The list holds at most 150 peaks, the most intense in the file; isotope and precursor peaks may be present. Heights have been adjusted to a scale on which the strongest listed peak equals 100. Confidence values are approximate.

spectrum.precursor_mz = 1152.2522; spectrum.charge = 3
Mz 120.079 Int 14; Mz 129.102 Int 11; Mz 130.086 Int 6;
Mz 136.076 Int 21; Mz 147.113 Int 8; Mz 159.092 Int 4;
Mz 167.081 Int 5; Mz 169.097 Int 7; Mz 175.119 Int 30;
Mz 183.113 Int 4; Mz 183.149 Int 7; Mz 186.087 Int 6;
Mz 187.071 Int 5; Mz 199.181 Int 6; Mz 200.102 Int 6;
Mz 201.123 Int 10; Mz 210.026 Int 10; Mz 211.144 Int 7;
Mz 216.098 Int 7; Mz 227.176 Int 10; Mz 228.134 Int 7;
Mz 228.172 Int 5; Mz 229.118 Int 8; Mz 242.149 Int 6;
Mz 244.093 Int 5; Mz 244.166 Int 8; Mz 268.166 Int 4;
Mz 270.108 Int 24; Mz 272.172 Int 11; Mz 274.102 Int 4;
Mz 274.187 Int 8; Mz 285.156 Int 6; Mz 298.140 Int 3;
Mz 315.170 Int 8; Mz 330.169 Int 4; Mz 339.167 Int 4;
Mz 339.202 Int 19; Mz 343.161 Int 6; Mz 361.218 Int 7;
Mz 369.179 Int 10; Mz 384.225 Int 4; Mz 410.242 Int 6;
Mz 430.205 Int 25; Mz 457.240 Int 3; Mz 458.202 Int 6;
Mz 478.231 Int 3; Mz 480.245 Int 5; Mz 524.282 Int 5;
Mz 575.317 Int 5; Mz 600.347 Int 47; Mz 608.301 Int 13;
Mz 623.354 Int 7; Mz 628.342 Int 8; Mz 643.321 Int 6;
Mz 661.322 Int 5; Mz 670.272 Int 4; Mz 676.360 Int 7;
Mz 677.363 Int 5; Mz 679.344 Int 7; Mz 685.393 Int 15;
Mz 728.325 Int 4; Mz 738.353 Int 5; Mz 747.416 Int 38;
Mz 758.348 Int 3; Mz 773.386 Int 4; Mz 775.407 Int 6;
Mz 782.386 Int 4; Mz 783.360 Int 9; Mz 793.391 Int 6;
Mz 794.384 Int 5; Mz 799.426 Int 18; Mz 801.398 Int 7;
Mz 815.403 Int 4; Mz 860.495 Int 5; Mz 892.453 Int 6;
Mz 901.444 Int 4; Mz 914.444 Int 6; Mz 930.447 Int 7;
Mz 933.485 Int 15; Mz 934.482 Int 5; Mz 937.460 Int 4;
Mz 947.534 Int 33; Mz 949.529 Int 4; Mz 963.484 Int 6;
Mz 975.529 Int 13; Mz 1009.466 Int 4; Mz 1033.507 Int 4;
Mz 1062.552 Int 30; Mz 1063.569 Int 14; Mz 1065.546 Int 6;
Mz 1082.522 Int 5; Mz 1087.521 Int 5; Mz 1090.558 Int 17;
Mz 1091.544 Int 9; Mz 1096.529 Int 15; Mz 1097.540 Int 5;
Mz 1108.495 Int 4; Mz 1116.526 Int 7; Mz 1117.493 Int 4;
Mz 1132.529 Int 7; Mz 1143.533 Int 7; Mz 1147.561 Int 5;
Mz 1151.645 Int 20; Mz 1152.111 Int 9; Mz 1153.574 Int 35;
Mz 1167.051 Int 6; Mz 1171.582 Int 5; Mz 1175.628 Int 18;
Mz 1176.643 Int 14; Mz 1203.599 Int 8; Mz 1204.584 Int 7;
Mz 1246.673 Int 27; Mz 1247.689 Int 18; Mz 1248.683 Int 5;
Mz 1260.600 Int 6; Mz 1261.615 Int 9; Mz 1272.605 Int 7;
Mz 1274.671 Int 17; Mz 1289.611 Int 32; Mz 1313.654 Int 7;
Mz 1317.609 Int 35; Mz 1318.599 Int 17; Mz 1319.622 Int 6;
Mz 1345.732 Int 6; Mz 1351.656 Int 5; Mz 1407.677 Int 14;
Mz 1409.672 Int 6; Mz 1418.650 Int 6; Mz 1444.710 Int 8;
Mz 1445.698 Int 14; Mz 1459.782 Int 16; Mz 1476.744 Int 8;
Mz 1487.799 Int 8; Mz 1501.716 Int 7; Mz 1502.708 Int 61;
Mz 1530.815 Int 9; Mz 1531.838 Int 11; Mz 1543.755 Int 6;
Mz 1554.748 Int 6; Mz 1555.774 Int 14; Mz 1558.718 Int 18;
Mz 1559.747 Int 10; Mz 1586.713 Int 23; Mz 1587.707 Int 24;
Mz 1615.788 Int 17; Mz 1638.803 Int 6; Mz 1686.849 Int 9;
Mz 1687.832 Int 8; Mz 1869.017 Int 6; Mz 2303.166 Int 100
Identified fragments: 600.347 = y6; 747.416 = y7; 1317.609 = b14; 947.534 = y9; 1289.611 = b27-NH3 2+; 175.119 = y1; 1062.552 = y10; 1246.673 = y12; 430.205 = b4; 270.108 = internal PGD; 1587.707 = b17 isotope; 1586.713 = b17; 339.202 = internal PLQ; 1558.718 = a17; 1175.628 = y11; 1459.782 = y14; 1096.529 = b23-NH3 2+; 120.079 = Imm-F; 608.301 = internal PGDPLQ; 783.360 = b9-H2O; 1530.815 = y15; 274.187 = y2; 1476.744 = b30 2+; 361.218 = y3; 623.354 = internal PLQANV; 1132.529 = b12; 801.398 = b9; 1345.732 = y13; 410.242 = internal PLQA; 643.321 = b7; 285.156 = internal ANV; 1869.017 = y18; 860.495 = y8; 480.245 = internal PGDPL; 524.282 = internal PLQAN; 244.093 = internal ADG; 773.386 = a9; 274.102 = internal SAD
Best candidate: RSADGGVSAT[Formyl]TTANPGDPLQANVAIDSLFPAASVR
Certainty: 0.25
Runners-up: RSADGGVSATT[Formyl]TANPGDPLQANVAIDSLFPAASVR (0.25); RSADGGVSATTT[Formyl]ANPGDPLQANVAIDSLFPAASVR (0.25); RSADGGVS[Formyl]ATTTANPGDPLQANVAIDSLFPAASVR (0.05)
Protein: IPTL-CTERM protein sorting domain-containing protein (MELA_00855, A0A564ZIL9); Location: 73-107; Protein's organism: Candidatus Methylomirabilis

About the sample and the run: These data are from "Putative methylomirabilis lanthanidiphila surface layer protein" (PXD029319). Sample species: Candidatus Methylomirabilis lanthanidiphila. The study asks what gives Methylomirabilis lanthanidiphila its polygonal cell shape and identifies its surface layer (S-layer) protein. S-layer patches were enriched from an anaerobic methane-oxidizing bioreactor enrichment culture by SDS boiling and ultracentrifugation, then digested in solution and analysed by shotgun proteomics, including a check for glycosylation. Recorded for this sample: material: enriched S-layer patches from bioreactor enrichment culture; medium: nitrite mineral medium with methane; extract: S-layer enrichment (SDS boiling, ultracentrifugation). Digestion protease: trypsin. For these measurements the instrument was Q Exactive.